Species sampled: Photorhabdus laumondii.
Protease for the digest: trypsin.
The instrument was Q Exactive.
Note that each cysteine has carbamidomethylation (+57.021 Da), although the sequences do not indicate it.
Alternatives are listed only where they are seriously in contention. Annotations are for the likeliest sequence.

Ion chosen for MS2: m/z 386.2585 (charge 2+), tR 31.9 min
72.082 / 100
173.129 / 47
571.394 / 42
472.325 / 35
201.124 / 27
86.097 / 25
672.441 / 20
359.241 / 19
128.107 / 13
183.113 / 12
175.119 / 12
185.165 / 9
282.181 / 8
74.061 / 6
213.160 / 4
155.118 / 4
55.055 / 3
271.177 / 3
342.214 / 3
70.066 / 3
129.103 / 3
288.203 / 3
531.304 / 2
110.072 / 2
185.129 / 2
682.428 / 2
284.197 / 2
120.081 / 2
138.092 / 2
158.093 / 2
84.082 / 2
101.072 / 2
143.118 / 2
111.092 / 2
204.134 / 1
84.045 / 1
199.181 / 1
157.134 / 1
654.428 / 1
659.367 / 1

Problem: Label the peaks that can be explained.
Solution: 175.119 is y1, 288.203 is y2, 359.241 is y3, 472.325 is y4, 571.394 is y5, 672.441 is y6, 201.124 is b2, 158.093 is y1-NH3, 271.177 is y2-NH3, 342.214 is y3-NH3, 654.428 is y6-H2O, 183.113 is b2-H2O, 282.181 is b3-H2O, 173.129 is a2, 157.134 is internal IA-CO, 185.129 is internal IA, 185.165 is internal VI-CO, 213.160 is internal VI, 284.197 is internal VIA, 72.082 is imm V, 74.061 is imm T, 86.097 is imm L/I

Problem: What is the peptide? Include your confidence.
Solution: VTVIALR
P(correct): 0.99
Also possible: none

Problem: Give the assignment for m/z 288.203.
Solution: It is y2 at m/z 288.203: the last 2 residues (LR), charge 1+.

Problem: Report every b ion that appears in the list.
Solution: b2.